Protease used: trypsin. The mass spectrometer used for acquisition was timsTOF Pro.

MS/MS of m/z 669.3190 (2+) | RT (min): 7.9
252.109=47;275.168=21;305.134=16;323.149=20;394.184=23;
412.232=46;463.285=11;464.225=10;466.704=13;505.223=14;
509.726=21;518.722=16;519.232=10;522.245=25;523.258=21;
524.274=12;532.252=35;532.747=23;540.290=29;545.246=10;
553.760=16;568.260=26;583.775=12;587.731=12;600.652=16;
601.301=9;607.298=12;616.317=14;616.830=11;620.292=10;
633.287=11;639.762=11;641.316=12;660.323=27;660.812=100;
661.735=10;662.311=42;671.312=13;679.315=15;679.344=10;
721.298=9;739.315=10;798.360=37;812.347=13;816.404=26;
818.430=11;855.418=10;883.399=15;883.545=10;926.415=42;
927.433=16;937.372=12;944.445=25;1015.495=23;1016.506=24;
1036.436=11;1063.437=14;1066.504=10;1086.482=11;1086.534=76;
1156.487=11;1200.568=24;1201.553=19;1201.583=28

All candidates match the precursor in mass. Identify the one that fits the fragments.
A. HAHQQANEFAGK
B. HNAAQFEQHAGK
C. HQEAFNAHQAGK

Selected: B, HNAAQFEQHAGK. Ion types: b and y; matched: 3 for A, 14 for B and 4 for C.

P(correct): 99%
Fragment assignments:
m/z 660.812: precursor-17(2+)
m/z 1086.534: y10
m/z 252.109: b2
m/z 412.232: y4
m/z 926.415: b8
m/z 798.360: b7
m/z 540.290: y5
m/z 660.323: precursor-18(2+)
m/z 816.404: y7
m/z 522.245: b5
m/z 944.445: y8
m/z 1200.568: y11
m/z 1016.506: y9+i
m/z 394.184: b4
m/z 1015.495: y9
m/z 275.168: y3
m/z 523.258: y5-17
m/z 323.149: b3
m/z 305.134: b3-18
m/z 927.433: y8-17
m/z 505.223: b5-17
m/z 464.225: y8-17(2+)